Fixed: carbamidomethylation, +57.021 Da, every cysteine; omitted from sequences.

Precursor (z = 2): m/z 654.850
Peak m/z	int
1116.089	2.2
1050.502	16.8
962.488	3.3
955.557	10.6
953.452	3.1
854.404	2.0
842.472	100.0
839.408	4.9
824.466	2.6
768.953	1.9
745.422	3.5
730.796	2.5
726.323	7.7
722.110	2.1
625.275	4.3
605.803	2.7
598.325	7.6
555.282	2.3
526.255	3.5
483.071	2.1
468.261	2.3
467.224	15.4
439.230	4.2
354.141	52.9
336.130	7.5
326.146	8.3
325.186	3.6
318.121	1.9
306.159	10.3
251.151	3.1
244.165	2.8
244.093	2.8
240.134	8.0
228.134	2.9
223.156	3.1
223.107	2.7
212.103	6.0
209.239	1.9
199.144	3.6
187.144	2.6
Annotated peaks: 223.16: int(HI-CO), 251.15: int(HI), 326.15: a3, 336.13: b3-H2O, 354.14: b3, 439.23: a4, 467.22: b4, 745.42: y7, 824.47: y8-H2O, 842.47: y8, 955.56: y9
Putative peptide: [+42.0106]-SSHIPSSVSPLR, 90%
Explained intensity: 64%
Backbone bonds with an ion: 3 of 11
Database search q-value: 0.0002
Taxon: Chaetomium thermophilum

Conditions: The material is from Thermochaetoides thermophila. Experimental condition: material: purified mitochondrial complex I. Digestion was done with trypsin. Fragment spectra were generated by HCD and measured on Orbitrap Fusion Lumos.